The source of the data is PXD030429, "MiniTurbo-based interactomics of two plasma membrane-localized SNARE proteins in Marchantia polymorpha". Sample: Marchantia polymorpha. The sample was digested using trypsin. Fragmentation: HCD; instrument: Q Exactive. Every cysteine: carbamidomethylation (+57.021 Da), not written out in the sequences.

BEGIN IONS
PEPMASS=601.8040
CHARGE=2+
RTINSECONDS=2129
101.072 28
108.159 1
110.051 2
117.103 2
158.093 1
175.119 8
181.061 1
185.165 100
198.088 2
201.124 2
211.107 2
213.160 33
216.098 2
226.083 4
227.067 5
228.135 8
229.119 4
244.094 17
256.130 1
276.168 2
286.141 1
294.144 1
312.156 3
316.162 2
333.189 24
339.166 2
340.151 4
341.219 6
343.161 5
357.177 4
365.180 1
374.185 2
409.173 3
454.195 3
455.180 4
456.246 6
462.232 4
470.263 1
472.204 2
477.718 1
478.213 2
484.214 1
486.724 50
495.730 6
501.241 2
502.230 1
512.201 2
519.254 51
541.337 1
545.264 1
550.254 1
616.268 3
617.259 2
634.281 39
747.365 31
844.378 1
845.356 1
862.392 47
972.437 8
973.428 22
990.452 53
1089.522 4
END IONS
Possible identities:
1. LVQDLDGEGTR (confidence 0.99)
Modified residues: none
Theoretical neutral mass: 1201.5939 Da
Explained intensity: 92%
Protein: dynamin GTPase (AXG93_1838s1110, A0A176WGT2)
Position in protein: 189-199
Taxon: Marchantia polymorpha
Observed mass: 1201.593 Da
Matched peaks: y1 +R at 175.12, y2 +T at 276.17, y3 +G at 333.19, y4 +E at 462.23, y5 +G at 519.25, y6 +D at 634.28, y7 +L at 747.37, y7 2+ at 374.19, y8 +D at 862.39, y9 +Q at 990.45, y9 2+ at 495.73, y10 +V at 1089.52, y10 2+ at 545.26, b2 +LV at 213.16, b3 +Q at 341.22, b4 +D at 456.25, y1-NH3 at 158.09, y3-NH3 at 316.16, y5-H2O at 501.24, y5-NH3 at 502.23, y6-H2O at 616.27, y6-NH3 at 617.26, y7-H2O 2+ at 365.18, y8-H2O at 844.38, y9-H2O at 972.44, y9-NH3 at 973.43, y9-H2O 2+ at 486.72, a2 at 185.17, int DL-CO at 201.12, int QD-CO at 216.10, int VQ at 228.14, int DL at 229.12, int QD at 244.09, int LDG at 286.14, int VQD at 343.16, int QDL at 357.18, int QDLD at 472.20, Imm-Q at 101.07